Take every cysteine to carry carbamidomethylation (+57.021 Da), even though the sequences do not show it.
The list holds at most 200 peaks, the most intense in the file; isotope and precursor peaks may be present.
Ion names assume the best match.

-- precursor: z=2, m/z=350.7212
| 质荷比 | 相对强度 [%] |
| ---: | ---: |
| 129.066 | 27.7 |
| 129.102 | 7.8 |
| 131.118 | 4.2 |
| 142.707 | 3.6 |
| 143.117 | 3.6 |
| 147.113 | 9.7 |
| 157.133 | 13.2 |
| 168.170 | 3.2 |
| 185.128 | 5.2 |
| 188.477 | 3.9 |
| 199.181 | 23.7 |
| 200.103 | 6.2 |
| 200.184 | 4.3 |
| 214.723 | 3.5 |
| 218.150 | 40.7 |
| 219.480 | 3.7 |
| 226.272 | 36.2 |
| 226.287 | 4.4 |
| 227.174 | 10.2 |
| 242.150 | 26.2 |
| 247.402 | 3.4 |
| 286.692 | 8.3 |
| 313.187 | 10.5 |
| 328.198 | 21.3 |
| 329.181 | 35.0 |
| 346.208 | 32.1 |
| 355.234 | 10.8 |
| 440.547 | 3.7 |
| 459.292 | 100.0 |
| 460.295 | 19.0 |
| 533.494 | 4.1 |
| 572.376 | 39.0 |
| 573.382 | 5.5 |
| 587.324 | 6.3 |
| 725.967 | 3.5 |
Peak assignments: y1 at 147.113, y2 at 218.150, y3 at 346.208, y4 at 459.292, y5 at 572.376, y5++ at 286.692, b2 at 129.066, b3 at 242.150, b4 at 355.234, y1-H2O at 129.102, y3-H2O at 328.198, y3-NH3 at 329.181, internal AI-CO at 157.133, internal AI at 185.128, internal II-CO at 199.181, internal QA at 200.103, internal II at 227.174, internal IQA at 313.187, internal II-CO isotope at 200.184, y4 isotope at 460.295, y5 isotope at 573.382
Call: GAIIQAK [95%]
Monoisotopic mass: 699.4279 Da; Error: -0.1 ppm; Share of listed intensity explained: 84%; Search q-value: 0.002; Residues whose order the peaks leave open: G1-A2

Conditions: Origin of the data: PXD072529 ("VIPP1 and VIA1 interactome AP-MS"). Species in the dataset: Synechocystis sp. PCC 6803 and Chlamydomonas reinhardtii. The sample: extract: co-immunoprecipitation eluate, in-gel trypsin digest. The protein sample was treated with trypsin for digestion. Note that fragmentation was by HCD.